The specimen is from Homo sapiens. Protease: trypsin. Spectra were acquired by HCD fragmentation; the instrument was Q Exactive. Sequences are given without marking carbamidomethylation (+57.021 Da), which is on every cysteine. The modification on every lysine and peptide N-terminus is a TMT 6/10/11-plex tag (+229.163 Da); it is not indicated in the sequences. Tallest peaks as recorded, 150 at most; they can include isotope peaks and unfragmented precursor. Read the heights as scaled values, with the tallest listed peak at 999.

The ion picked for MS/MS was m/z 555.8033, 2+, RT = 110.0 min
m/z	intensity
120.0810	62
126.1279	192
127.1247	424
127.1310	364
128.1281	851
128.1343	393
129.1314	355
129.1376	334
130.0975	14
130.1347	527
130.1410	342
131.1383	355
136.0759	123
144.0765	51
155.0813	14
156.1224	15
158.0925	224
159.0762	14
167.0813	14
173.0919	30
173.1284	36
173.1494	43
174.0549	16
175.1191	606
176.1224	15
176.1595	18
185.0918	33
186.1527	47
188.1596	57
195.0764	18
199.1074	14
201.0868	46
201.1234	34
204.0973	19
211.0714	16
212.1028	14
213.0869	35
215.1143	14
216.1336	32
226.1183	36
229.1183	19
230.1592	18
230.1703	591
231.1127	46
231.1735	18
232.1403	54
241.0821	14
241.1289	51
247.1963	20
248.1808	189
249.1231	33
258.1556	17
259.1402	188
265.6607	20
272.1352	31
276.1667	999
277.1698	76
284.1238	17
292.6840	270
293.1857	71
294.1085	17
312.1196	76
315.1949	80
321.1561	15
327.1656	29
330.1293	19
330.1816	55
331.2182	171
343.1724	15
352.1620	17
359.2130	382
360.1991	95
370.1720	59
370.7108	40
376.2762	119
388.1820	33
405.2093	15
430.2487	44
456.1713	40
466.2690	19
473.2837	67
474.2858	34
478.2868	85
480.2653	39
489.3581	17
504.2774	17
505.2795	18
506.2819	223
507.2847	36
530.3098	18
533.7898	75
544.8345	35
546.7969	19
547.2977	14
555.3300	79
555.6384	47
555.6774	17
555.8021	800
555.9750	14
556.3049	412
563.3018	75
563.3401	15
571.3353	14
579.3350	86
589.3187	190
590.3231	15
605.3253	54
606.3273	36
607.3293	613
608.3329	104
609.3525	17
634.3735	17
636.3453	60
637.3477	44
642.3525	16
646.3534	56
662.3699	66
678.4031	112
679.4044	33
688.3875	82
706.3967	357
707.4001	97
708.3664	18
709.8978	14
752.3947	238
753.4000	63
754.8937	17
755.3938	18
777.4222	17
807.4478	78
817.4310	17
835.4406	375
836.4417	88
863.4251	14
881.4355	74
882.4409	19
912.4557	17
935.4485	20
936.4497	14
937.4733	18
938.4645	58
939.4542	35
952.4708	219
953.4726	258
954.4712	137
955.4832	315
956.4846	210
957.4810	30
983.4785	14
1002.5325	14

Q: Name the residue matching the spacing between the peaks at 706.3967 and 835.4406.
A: The gap equals 129.0439 and corresponds to glutamate (E), which has a residue mass of 129.0426.

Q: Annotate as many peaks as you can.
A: imm F (120.0810), tag reporter (126.1279), tag reporter (127.1247), tag reporter (127.1310), tag reporter (128.1281), tag reporter (128.1343), tag reporter (129.1314), tag reporter (129.1376), tag reporter (130.1347), tag reporter (130.1410), tag reporter (131.1383), y1-NH3 (158.0925), internal TV-CO (173.1284), y1 (175.1191), y1 isotope (176.1224), internal TV (201.1234), internal VE (229.1183), cleaved tag (230.1703), internal FT-H2O (231.1127), cleaved tag isotope (231.1735), internal FT (249.1231), y2-H2O (258.1556), y2-NH3 (259.1402), y2 (276.1667), y2 isotope (277.1698), a1 (331.2182), b1 (359.2130), y3-NH3 (388.1820), y3 (405.2093), a2 (478.2868), y4 (504.2774), b2 (506.2819), b2 isotope (507.2847), prec-H2O²⁺ (546.7969), prec-H2O²⁺ isotope (547.2977), prec²⁺ (555.8021), prec²⁺ isotope (556.3049), a3 (579.3350), b3-H2O (589.3187), b3-H2O isotope (590.3231), y5 (605.3253), y5 isotope (606.3273), b3 (607.3293), b3 isotope (608.3329), a4 (678.4031), a4 isotope (679.4044), b4-H2O (688.3875), b4 (706.3967), b4 isotope (707.4001), y6 (752.3947), y6 isotope (753.4000), a5 (807.4478), b5-H2O (817.4310), b5 (835.4406), b5 isotope (836.4417)

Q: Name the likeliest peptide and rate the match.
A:
- EFTVETR (confidence 98%)